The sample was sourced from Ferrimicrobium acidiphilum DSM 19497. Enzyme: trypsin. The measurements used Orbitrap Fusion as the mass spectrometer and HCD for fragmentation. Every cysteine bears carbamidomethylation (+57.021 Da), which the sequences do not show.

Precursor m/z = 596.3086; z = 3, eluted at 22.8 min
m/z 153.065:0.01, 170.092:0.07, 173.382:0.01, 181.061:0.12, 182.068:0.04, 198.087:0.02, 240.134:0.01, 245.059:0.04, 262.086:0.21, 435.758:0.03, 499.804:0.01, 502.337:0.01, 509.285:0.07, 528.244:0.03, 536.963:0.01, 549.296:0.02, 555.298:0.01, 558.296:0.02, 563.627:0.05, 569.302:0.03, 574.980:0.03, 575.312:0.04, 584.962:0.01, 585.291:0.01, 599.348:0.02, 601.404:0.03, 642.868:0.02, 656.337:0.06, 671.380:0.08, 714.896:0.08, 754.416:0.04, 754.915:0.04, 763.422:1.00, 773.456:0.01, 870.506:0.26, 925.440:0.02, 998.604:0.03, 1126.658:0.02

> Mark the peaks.
y15 2+ = 763.422 | y8 = 870.506 | b2 = 262.086 | y13 2+ = 671.380 | y14 2+ = 714.896 | y15 3+ = 509.285 | y15-NH3 2+ = 754.915 | precursor-CH4SO 3+ isotope = 575.312 | b2-NH3 = 245.059 | y15-H2O 2+ = 754.416 | int. PSGSAQ = 528.244 | y5 = 601.404 | y9 = 998.604 | y8 2+ = 435.758 | precursor-CH4SO 3+ = 574.980 | y16 3+ = 558.296 | y12 2+ = 642.868 | y10 = 1126.658 | y11 2+ = 599.348 | b2-CH4SO = 198.087 | y7 = 773.456 | y9 2+ = 499.804 | y4 = 502.337

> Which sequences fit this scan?
NM(ox)PSGSAQKPGDVLITR - 0.99